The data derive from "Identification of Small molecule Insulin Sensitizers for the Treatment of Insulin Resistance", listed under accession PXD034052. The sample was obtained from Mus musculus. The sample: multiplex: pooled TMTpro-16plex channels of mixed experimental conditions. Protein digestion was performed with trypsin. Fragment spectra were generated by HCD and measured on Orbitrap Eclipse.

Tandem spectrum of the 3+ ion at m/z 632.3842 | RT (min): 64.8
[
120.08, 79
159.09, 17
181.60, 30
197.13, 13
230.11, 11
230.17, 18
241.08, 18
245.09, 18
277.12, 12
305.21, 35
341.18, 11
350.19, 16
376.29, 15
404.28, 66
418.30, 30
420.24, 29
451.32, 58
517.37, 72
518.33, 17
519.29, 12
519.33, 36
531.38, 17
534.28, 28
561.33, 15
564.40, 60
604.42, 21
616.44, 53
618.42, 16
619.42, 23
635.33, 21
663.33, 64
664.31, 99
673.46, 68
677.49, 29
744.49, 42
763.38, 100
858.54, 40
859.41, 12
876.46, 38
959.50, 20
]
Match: (tmtpro)-EDDVLTQIILK(tmtpro)
Probability: 99%
Elemental formula: C73[13C]14H149N15[15N]4O26 | Monoisotopic mass: 1894.1272 Da | Matched intensity: 32% | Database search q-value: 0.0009 | Observed mass: 1894.131 Da | Stretches of unproven order: E1-D3, T6-I8
Fragment matches: y1 451.32, y2 564.40, y3 677.49, b3 664.31, b4 763.38, b5 876.46, b6-H2O 959.50, whole tag 305.21